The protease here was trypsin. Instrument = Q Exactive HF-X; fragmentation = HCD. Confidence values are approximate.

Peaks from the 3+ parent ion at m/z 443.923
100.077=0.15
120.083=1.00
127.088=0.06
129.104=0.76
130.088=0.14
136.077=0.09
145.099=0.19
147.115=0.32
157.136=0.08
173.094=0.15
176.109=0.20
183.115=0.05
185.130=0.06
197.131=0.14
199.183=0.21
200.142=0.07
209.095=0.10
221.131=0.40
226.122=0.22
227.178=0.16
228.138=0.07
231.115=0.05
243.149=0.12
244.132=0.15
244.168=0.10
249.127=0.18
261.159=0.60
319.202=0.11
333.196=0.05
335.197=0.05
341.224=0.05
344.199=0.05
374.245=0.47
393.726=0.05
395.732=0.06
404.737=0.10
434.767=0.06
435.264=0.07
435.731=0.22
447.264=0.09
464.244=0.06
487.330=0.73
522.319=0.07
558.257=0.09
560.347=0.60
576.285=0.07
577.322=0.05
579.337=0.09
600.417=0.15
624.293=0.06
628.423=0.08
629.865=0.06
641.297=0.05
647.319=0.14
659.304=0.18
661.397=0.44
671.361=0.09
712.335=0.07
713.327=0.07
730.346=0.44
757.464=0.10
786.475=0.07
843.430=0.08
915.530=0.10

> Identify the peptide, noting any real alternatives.
  ATNKEDAILLNK	99%

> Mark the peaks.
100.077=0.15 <?>
120.083=1.00 <?>
127.088=0.06 <?>
129.104=0.76 <y(1)-H2O>
130.088=0.14 <y(1)-NH3>
136.077=0.09 <?>
145.099=0.19 <a(2)>
147.115=0.32 <y(1)>
157.136=0.08 <?>
173.094=0.15 <b(2)>
176.109=0.20 <?>
183.115=0.05 <?>
185.130=0.06 <?>
197.131=0.14 <?>
199.183=0.21 <?>
200.142=0.07 <?>
209.095=0.10 <?>
221.131=0.40 <?>
226.122=0.22 <?>
227.178=0.16 <?>
228.138=0.07 <?>
231.115=0.05 <?>
243.149=0.12 <y(2)-H2O>
244.132=0.15 <y(2)-NH3>
244.168=0.10 <y(4)²⁺>
249.127=0.18 <?>
261.159=0.60 <y(2)>
319.202=0.11 <?>
333.196=0.05 <?>
335.197=0.05 <?>
341.224=0.05 <internal-LLN>
344.199=0.05 <internal-TNK>
374.245=0.47 <y(3)>
393.726=0.05 <?>
395.732=0.06 <?>
404.737=0.10 <?>
434.767=0.06 <?>
435.264=0.07 <?>
435.731=0.22 <?>
447.264=0.09 <?>
464.244=0.06 <?>
487.330=0.73 <y(4)>
522.319=0.07 <y(9)²⁺>
558.257=0.09 <?>
560.347=0.60 <?>
576.285=0.07 <?>
577.322=0.05 <?>
579.337=0.09 <y(10)²⁺>
600.417=0.15 <y(5)>
624.293=0.06 <?>
628.423=0.08 <?>
629.865=0.06 <y(11)²⁺>
641.297=0.05 <b(6)-H2O>
647.319=0.14 <?>
659.304=0.18 <b(6)>
661.397=0.44 <?>
671.361=0.09 <?>
712.335=0.07 <b(7)-H2O>
713.327=0.07 <b(7)-NH3>
730.346=0.44 <b(7)>
757.464=0.10 <?>
786.475=0.07 <y(7)>
843.430=0.08 <b(8)>
915.530=0.10 <y(8)>

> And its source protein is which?
GNAT family N-acetyltransferase (RAK27_03640, A0AAW9K2R7, Carnobacterium maltaromaticum), residues 7 to 18.

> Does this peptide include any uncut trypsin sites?
Number missed: 1, directly after K4.

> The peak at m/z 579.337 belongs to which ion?
The identity of the m/z 579.337 peak is y(10)²⁺: the last 10 residues (NKEDAILLNK), charge 2+.

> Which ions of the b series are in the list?
b2, b6, b7 and b8.